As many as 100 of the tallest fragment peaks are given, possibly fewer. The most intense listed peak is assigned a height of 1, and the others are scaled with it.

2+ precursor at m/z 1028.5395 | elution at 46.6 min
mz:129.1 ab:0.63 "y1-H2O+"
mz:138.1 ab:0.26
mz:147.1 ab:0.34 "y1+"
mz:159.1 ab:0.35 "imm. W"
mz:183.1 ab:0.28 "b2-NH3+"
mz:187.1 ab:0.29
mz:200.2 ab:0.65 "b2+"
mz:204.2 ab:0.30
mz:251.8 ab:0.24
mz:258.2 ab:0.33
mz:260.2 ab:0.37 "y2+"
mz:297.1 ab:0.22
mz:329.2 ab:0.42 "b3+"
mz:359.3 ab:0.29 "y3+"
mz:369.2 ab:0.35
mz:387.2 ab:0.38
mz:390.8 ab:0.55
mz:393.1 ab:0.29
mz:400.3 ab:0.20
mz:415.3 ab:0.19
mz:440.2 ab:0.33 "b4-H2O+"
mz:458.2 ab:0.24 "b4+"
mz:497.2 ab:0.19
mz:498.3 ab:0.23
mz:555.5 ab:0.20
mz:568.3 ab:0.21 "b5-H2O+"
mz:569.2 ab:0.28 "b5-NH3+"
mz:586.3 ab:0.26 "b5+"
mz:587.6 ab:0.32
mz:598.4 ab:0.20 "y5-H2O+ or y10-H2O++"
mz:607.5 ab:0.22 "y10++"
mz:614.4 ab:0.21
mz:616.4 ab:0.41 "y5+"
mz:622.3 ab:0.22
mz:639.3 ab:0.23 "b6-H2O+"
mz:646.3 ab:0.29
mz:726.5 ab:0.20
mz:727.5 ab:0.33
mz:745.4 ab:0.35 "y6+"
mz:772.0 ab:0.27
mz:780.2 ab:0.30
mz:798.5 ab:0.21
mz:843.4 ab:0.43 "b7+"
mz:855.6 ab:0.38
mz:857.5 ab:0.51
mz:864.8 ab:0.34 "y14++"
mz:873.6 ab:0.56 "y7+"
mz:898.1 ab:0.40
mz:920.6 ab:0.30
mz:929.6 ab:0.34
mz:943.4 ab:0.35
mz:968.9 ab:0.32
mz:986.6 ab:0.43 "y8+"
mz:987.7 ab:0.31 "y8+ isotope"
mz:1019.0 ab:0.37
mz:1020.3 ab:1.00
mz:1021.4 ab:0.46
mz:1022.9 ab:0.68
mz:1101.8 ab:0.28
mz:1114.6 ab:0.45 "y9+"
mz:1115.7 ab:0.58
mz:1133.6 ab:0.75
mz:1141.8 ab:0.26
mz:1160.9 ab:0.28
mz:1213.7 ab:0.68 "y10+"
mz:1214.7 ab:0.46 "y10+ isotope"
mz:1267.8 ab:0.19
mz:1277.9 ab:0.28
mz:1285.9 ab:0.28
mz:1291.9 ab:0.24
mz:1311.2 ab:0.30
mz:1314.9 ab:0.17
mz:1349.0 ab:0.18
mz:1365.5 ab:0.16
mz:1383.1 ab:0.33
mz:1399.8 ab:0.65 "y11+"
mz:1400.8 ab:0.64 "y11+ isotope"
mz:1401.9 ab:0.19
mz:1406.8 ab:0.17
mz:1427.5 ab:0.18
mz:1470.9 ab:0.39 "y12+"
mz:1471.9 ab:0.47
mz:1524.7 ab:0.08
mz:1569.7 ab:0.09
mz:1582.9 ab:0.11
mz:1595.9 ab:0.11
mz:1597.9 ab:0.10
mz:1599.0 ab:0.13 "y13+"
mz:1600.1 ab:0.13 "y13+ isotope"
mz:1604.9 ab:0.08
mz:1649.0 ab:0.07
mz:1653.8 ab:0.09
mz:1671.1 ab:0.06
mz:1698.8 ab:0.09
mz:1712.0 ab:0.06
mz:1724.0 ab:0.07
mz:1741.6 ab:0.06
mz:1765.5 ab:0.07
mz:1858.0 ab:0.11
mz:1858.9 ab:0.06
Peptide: AQEEQAWVQLKEQEVLK
Conf.: secure
Explained intensity: 39%; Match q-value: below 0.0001; Precursor neutral mass: 2055.064 Da

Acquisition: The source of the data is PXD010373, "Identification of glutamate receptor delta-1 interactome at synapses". Taxon: Mus musculus. Sample conditions: strain: Swiss; material: brain synaptic membrane fraction; time: postnatal day 15; extract: immunoprecipitation, on-bead tryptic digest. Digestion protease: trypsin. The spectra come from Orbitrap Fusion Lumos, and fragmentation was by HCD. MS2 resolution: low (0.5 m/z tolerance).